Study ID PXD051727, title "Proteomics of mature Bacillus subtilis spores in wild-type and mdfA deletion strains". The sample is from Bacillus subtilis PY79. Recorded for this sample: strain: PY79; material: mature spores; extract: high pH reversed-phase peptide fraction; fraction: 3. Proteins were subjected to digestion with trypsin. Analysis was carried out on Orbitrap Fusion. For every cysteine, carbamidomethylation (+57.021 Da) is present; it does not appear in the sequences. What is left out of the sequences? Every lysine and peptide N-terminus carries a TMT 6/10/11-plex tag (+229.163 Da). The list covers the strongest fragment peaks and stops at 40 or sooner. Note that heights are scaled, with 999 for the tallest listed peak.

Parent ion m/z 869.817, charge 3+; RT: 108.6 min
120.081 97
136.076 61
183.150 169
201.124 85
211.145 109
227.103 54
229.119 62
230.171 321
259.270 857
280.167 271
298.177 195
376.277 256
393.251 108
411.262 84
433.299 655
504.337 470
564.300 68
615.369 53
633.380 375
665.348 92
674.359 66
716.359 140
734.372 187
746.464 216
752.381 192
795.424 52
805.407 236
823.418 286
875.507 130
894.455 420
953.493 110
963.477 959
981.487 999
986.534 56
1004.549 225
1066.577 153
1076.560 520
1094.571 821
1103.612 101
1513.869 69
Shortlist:
1) YGNTSAASIPISLVEELEAGK, near certain
Chemical formula: C110[13C]8H193N25[15N]2O38
Intensity explained: 87%
Protein: Beta-ketoacyl-[acyl-carrier-protein] synthase III 1 (fabHA, O34746)
Residues: 265-285
Neutral mass: 2606.429 Da
Stretches of unproven order: Y1-N3, P10-L13
Assigned peaks:
376.277 y1
433.299 y2
504.337 y3
633.380 y4
746.464 y5
875.507 y6
1004.549 y7
1103.612 y8
1513.869 y12
564.300 b3
665.348 b4
752.381 b5
823.418 b6
894.455 b7
981.487 b8
1094.571 b9
615.369 y4-H2O
986.534 y7-H2O
734.372 b5-H2O
805.407 b6-H2O
963.477 b8-H2O
1076.560 b9-H2O
795.424 a6
953.493 a8
1066.577 a9
183.150 internal IP-CO
201.124 internal SI
211.145 internal IP
229.119 internal VE
280.167 internal SIP-H2O
298.177 internal SIP
411.262 internal SIPI
136.076 Imm-Y
230.171 whole tag